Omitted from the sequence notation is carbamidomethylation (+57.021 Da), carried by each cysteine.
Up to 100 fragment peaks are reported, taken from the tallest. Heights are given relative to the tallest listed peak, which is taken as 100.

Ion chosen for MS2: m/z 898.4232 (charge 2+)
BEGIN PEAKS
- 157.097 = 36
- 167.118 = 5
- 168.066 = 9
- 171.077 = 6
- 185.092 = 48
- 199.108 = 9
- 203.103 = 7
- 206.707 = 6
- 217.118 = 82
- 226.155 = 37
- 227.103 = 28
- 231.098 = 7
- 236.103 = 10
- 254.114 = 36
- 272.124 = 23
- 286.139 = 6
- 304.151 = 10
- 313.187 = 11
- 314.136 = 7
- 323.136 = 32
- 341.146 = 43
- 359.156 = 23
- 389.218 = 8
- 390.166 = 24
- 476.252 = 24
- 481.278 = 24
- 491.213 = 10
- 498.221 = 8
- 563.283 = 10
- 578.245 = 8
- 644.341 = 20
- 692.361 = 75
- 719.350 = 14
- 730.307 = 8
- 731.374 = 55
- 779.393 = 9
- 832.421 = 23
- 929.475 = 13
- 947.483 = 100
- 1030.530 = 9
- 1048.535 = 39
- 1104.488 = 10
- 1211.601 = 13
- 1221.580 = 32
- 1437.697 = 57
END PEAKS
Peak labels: y2 +PT = 217.118 | y3 +S = 304.151 | y6 +PKY = 692.361 | y7 +S = 779.393 | y9 +PA = 947.483 | y10 +T = 1048.535 | y11 +Y = 1211.601 | y13 +PE = 1437.697 | y13^2 = 719.350 | b2 +SP = 185.092 | b3 +S = 272.124 | b4 +S = 359.156 | b11 = 1104.488 | y2-H2O = 199.108 | y3-H2O = 286.139 | y8-H2O = 832.421 | y9-H2O = 929.475 | y10-H2O = 1030.530 | b3-H2O = 254.114 | b4-H2O = 341.146 | b7-H2O = 730.307 | a2 = 157.097 | internal PK = 226.155 | internal PE = 227.103 | internal SPK = 313.187 | internal SPE = 314.136 | internal PKY = 389.218 | internal PEY = 390.166 | internal SPKY = 476.252 | internal PASPK = 481.278 | internal PEYT = 491.213 | internal PSSPE = 498.221 | internal PASPKY = 644.341
Leading candidate: SPSSPEYTPASPKYSPT [firm]
PTMs: none
Chemical formula: C80H118N18O29
Calculated monoisotopic mass: 1794.8312 Da
Precursor error: +0.4 ppm
Explained intensity: 83%
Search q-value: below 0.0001
Species: Mus musculus
Observed mass: 1794.832 Da
Order not shown by the fragments: S1-P2, P5-E6, P9-A10, P12-Y14, P16-T17

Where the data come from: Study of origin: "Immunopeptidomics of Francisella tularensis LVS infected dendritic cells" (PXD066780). No digest: the peptides were measured without adding a protease. Mass spectrometer: Q Exactive.